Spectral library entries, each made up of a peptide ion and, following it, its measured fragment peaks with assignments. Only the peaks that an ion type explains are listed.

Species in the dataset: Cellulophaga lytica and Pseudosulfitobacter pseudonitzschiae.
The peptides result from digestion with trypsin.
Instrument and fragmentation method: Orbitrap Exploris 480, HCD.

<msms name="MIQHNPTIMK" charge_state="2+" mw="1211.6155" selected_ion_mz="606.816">
<mass_to_charge>101.071 104.053 110.072 129.102 130.087 147.113 217.136 245.133 278.154 373.193 391.243 402.696 420.727 475.750 476.243 482.260 510.262 541.296 589.336 597.805 598.309 624.297 703.385 804.400 822.401 840.440 950.508 951.479 968.511</mass_to_charge>
<relInt>26 26 17 93 30 88 59 11 49 14 19 11 17 35 37 12 10 20 100 11 16 36 30 41 16 49 12 24 29</relInt>
<ion>"imm Q" "imm M" "imm H" "y1-H2O+" "y1-NH3+" "y1+" "a2+" "b2+" "y2+" "b3+" "y3+" "b7-H2O++" "y7++" "y8-H2O++" "y8-NH3++" "a4+" "b4+" "y9++" "y5+" "parent-H2O++" "parent-NH3++" "b5+" "y6+" "b7-H2O+" "b7+" "y7+" "y8-H2O+" "y8-NH3+" "y8+"</ion>
</msms>
Estimated confidence: almost certain, 99%

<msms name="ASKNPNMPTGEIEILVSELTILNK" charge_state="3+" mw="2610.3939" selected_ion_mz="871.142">
<mass_to_charge>129.103 147.113 261.158 487.326 564.267 588.378 612.298 743.352 830.503 917.527 1016.589 1129.688 1369.642</mass_to_charge>
<relInt>47 28 24 18 17 25 16 20 26 100 83 54 25</relInt>
<ion>"y1-H2O+" "y1+" "y2+" "y4+" "b11++" "y5+" "b6+" "b7+" "y7+" "y8+" "y9+" "y10+" "b13+"</ion>
</msms>
Estimated confidence: almost certain, 99%

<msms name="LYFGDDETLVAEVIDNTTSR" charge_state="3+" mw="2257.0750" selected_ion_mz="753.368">
<mass_to_charge>120.081 136.076 249.161 262.154 277.156 578.287 693.320 806.401 905.464 941.399 1034.513 1054.475 1105.554</mass_to_charge>
<relInt>100 25 30 12 28 45 72 80 37 13 24 21 31</relInt>
<ion>"imm F" "imm Y" "a2+" "y2+" "b2+" "y5+" "y6+" "y7+" "y8+" "b8+" "y9+" "b9+" "y10+"</ion>
</msms>
Estimated confidence: almost certain, 99%